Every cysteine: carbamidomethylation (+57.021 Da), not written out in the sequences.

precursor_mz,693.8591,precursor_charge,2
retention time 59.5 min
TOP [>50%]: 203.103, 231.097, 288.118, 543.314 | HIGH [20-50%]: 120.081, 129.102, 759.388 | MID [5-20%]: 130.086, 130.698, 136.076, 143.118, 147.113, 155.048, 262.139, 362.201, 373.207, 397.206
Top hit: TEGLNITDPALDK
Estimated confidence: almost certain, 99%
Elemental formula: C59H99N15O23; Precursor error: -0.1 ppm; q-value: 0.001; Protein match: RuvB-like helicase 1 (rvb1, Q4WPW8); Position in protein: 382-394; Protein's organism: Aspergillus fumigatus; Measured neutral mass: 1385.704 Da
Assigned peaks: 129.102 [y1-H2O], 130.086 [y1-NH3], 147.113 [y1], 203.103 [a2], 231.097 [b2], 262.139 [y2], 288.118 [b3], 397.206 [internal DPAL], 543.314 [y5], 759.388 [y7]

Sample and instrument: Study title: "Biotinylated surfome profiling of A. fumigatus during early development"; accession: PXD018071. Biological source: Aspergillus fumigatus CEA10. Recorded for this sample: strain: CEA10; extract: SDS buffer extract. Proteolytic enzyme: trypsin. These spectra were measured on Q Exactive HF.